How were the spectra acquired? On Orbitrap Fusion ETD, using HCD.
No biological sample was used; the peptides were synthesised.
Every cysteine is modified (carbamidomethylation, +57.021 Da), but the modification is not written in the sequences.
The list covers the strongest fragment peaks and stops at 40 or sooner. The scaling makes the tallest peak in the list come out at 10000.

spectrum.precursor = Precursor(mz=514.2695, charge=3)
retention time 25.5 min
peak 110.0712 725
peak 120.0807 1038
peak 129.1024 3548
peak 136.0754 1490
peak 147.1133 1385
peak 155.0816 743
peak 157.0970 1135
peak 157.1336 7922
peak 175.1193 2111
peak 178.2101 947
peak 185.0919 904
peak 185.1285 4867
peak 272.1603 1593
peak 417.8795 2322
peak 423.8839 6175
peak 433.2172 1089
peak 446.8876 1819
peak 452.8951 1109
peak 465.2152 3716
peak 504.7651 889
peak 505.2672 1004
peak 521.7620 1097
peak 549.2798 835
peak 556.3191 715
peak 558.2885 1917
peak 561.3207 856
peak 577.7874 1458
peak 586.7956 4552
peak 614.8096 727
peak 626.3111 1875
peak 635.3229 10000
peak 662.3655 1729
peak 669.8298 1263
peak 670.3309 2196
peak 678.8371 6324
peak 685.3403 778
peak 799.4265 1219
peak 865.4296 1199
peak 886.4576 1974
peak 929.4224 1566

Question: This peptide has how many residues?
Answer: It has 14 residues.

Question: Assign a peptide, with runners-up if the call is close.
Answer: ALSPGTQSHTCLLR (firm)

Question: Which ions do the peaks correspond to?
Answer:
- y11++, 635.3229
- a2, 157.1336
- y12++, 678.8371
- y11+++, 423.8839
- b2, 185.1285
- y10++, 586.7956
- y12-NH3++, 670.3309
- y1, 175.1193
- y7, 886.4576
- y9++, 558.2885
- y5, 662.3655
- b3, 272.1603
- y10-H2O++, 577.7874
- y12-H2O++, 669.8298
- y6, 799.4265
- int. SP-CO, 157.0970
- y12+++, 452.8951
- int. SP, 185.0919
- y4, 561.3207
- y9-H2O++, 549.2798
- int. PG, 155.0816
- immonium H, 110.0712